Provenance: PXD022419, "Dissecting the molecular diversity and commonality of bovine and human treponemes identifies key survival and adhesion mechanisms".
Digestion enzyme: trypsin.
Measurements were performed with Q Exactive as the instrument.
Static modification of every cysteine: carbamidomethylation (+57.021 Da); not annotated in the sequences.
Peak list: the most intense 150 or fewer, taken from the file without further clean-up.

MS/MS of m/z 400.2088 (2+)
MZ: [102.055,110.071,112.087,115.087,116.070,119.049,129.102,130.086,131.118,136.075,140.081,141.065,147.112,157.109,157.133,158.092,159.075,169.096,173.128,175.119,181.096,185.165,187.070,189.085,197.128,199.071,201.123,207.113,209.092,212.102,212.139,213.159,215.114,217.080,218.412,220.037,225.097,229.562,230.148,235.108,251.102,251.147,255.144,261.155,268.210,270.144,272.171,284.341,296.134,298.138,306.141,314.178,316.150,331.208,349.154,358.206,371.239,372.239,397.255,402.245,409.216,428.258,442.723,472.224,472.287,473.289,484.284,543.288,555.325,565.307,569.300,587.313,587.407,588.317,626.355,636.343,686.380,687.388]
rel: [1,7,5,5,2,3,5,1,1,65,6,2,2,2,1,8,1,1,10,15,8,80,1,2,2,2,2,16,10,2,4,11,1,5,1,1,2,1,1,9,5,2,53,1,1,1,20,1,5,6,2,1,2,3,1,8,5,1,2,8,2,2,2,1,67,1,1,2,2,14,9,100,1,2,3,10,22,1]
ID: YAYAVGR 0.99
Elemental formula: C37H54N10O10
Calculated mass: 798.4024 Da
Backbone bonds with an ion: 5 of 6
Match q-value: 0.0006
Annotated peaks:
- 175.119: y1
- 331.208: y3
- 402.245: y4
- 565.307: y5
- 636.343: y6
- 235.108: b2
- 157.109: y1-H2O
- 158.092: y1-NH3
- 215.114: y2-NH3
- 314.178: y3-NH3
- 207.113: a2
- 112.087: imm R-NH3
- 136.075: imm Y
Probable co-eluting peptide: LVDTVPR/2 at m/z 400.24, with b2 213.159, y2 272.171, y3 371.239, y4 472.287, y5 587.313, y6 686.380